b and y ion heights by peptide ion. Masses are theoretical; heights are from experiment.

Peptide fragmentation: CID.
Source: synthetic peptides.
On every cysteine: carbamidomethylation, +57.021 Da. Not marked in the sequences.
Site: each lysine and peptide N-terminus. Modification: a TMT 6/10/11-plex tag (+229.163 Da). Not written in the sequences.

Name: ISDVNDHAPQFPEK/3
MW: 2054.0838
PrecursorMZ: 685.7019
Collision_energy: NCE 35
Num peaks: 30
301.689 30 y3^2+
343.254 60 b1
375.223 40 y4^2+
376.276 130 y1
430.286 20 b2
439.253 10 y5^2+
505.759 839 b7^2+
523.298 140 y7^2+
541.277 779 b8^2+
545.313 170 b3
589.804 10 b9^2+
591.827 10 y8^2+
602.371 769 y3
644.382 60 b4
649.341 20 y9^2+
653.833 999 b10^2+
706.362 20 y10^2+
727.367 190 b11^2+
749.440 270 y4
755.896 130 y11^2+
758.425 30 b5
775.894 40 b12^2+
840.415 40 b13^2+
856.926 40 y13^2+
873.452 320 b6
877.498 50 y5
974.551 879 y6
1010.510 130 b7
1045.588 60 y7
1081.548 330 b8

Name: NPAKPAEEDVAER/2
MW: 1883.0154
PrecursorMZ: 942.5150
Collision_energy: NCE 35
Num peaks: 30
344.213 200 b1
375.199 20 y3
441.266 30 b2
474.267 569 y4
512.303 70 b3
583.850 30 b7^2+
589.294 120 y5
648.372 20 b8^2+
686.867 50 y10^2+
705.885 220 b9^2+
718.337 160 y6
722.386 20 y11^2+
755.419 120 b10^2+
770.912 999 y12^2+
790.938 110 b11^2+
847.379 60 y7
855.459 180 b12^2+
869.561 709 b4
918.416 30 y8
1015.469 869 y9
1037.651 40 b6
1166.693 140 b7
1295.736 100 b8
1372.727 80 y10
1410.763 470 b9
1443.764 20 y11
1509.831 20 b10
1540.817 340 y12
1580.868 10 b11
1709.911 120 b12

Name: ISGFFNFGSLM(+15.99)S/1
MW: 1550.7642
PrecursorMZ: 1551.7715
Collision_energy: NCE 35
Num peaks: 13
487.308 30 b3
634.376 270 b4
657.291 20 y6
771.334 20 y7
781.445 320 b5
895.488 699 b6
918.403 10 y8
1042.556 739 b7
1099.577 370 b8
1186.609 729 b9
1209.525 40 y11
1299.693 999 b10
1446.729 470 b11

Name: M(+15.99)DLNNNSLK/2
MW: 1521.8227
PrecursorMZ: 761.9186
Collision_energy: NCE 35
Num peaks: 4
376.276 333 y1
492.233 666 b2
690.435 999 y4
1031.605 666 y7

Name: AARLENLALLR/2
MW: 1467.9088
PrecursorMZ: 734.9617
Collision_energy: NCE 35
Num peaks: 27
288.203 40 y2
301.207 110 b1
372.244 80 b2
385.740 40 b5^2+
401.287 40 y3
442.761 100 b6^2+
472.324 50 y4
499.303 210 b7^2+
528.346 150 b3
534.822 969 b8^2+
549.343 50 y9^2+
584.862 50 y10^2+
585.408 120 y5
591.364 879 b9^2+
641.430 60 b4
647.906 999 b10^2+
699.451 579 y6
770.472 400 b5
828.494 130 y7
884.515 100 b6
941.578 410 y8
997.599 80 b7
1068.636 280 b8
1097.679 10 y9
1168.716 10 y10
1181.720 380 b9
1294.804 699 b10

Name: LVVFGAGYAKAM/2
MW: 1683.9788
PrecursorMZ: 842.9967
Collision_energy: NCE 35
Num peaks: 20
343.254 509 b1
442.323 769 b2
541.391 729 b3
578.353 180 y3
649.390 290 y4
688.460 470 b4
732.953 789 b10^2+
745.481 290 b5
768.471 769 b11^2+
812.454 180 y5
816.518 340 b6
869.475 500 y6
873.540 160 b7
940.512 230 y7
997.534 909 y8
1036.603 190 b8
1107.640 150 b9
1144.602 999 y9
1243.671 689 y10
1342.739 420 y11

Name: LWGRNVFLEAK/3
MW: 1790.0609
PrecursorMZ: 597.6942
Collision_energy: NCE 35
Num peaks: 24
343.254 200 b1
371.732 314 b4^2+
376.276 314 y1
428.753 228 b5^2+
447.313 828 y2
478.287 171 b6^2+
529.334 114 b2
551.822 371 b7^2+
576.355 685 y3
586.355 143 b3
603.364 57 y8^2+
608.364 200 b8^2+
631.875 171 y9^2+
672.885 999 b9^2+
689.440 485 y4
708.404 314 b10^2+
724.914 514 y10^2+
836.508 285 y5
935.576 86 y6
955.568 29 b6
1049.619 86 y7
1102.636 57 b7
1215.720 29 b8
1344.763 57 b9